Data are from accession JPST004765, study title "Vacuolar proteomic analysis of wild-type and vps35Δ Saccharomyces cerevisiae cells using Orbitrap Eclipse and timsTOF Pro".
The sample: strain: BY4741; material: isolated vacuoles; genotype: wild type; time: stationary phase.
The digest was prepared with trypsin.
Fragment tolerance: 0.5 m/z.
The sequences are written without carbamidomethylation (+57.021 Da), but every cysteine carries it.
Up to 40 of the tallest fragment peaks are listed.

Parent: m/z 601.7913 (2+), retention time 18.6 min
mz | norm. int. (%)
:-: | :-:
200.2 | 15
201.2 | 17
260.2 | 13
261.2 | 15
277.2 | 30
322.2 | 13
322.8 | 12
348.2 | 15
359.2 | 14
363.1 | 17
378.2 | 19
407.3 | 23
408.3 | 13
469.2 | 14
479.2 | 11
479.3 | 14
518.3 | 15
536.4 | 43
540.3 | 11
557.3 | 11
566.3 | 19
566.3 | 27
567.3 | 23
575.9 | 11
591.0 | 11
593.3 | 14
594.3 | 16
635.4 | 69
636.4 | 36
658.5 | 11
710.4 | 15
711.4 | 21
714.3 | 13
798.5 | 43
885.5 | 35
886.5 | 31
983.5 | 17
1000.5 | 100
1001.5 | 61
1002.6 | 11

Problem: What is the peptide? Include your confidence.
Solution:
* AMDSYVEFIK, probability 99%

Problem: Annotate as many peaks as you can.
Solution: 1000.5: y8 | 635.4: y5 | 1001.5: y8+i | 536.4: y4 | 798.5: y6 | 636.4: y5+i | 885.5: y7 | 566.3: y9(2+) | 407.3: y3 | 983.5: y8-NH3 | 518.3: y4-H2O | 260.2: y2 | 540.3: a5